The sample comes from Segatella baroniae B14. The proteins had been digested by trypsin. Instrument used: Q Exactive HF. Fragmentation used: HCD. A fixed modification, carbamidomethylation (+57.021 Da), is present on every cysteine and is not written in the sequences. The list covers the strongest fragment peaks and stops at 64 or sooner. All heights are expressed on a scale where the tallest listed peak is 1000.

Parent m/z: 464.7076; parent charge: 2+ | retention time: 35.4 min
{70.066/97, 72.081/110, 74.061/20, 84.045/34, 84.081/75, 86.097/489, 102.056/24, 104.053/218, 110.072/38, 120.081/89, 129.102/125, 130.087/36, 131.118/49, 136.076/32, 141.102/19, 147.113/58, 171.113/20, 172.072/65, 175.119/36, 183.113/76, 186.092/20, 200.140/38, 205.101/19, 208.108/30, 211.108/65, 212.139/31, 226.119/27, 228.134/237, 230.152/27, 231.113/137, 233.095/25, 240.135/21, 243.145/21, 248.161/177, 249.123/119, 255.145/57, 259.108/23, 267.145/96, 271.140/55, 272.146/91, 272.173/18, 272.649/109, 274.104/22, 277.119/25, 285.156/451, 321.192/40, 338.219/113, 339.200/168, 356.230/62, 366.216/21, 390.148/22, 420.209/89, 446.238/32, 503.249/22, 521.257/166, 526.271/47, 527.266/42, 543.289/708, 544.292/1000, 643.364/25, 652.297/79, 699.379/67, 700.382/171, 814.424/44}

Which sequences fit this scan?
#1 EFMTGDTK (0.99)

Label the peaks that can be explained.
Imm-T 74.06 | Imm-E-18 84.05 | Imm-K-17 84.08 | a(1) 102.06 | Imm-M 104.05 | Imm-F 120.08 | y(1)-18 129.10 | y(1)-17 130.09 | y(1) 147.11 | y(2)-18 230.15 | y(2) 248.16 | a(2) 249.12 | b(2)-18 259.11 | b(2) 277.12 | b(3)-18 390.15 | y(4) 420.21 | y(5)-18 503.25 | y(5) 521.26 | y(6) 652.30
Probably mixed in: LNGVPSSPR/2 at m/z 463.76, with y(1) 175.12 | b(2) 228.13 | y(2) 272.17 | b(3) 285.16 | y(4) 446.24 | y(5) 543.29 | y(7) 699.38